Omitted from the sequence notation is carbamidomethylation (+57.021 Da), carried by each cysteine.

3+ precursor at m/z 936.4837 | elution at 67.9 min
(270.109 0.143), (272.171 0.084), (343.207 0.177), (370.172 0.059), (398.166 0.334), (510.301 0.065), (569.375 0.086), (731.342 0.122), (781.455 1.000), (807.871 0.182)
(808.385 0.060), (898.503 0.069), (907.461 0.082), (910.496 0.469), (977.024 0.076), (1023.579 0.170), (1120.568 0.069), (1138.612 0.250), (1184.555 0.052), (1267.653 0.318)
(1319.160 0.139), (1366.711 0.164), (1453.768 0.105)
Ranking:
#1 AVPGDGAPK(gg)AVNYSVEDIEPDLLAPR | 0.90
Modifications: a diglycine remnant of ubiquitin on K9
Elemental formula: C123H195N33O42
Mass error: +5.5 ppm
Explained intensity: 83%
Cleavages seen: 12 of 25
Taxon: Mus musculus
Precursor neutral mass: 2806.429 Da
Residues whose order the peaks leave open: A1-V2, P3-A7, P8-K9, A10-S14, P20-D21, P25-R26
Peak annotations:
y2: 272.171
y3: 343.207
y5: 569.375
y7: 781.455
y8: 910.496
y9: 1023.579
y10: 1138.612
y11: 1267.653
y12: 1366.711
y19++: 1120.568
y24++: 1319.160
b9: 907.461
internal-PGD: 270.109
internal-PGDGA: 398.166
internal-PK(gg)AV: 510.301

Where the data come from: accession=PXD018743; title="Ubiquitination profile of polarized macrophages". Material from Mus musculus was analysed. Experimental condition: material: macrophages; treatment: lipopolysaccharide; extract: K-ε-GG ubiquitin remnant peptide enrichment. The enzyme used for digestion was trypsin. Instrument used: Q Exactive. Fragmentation used: HCD.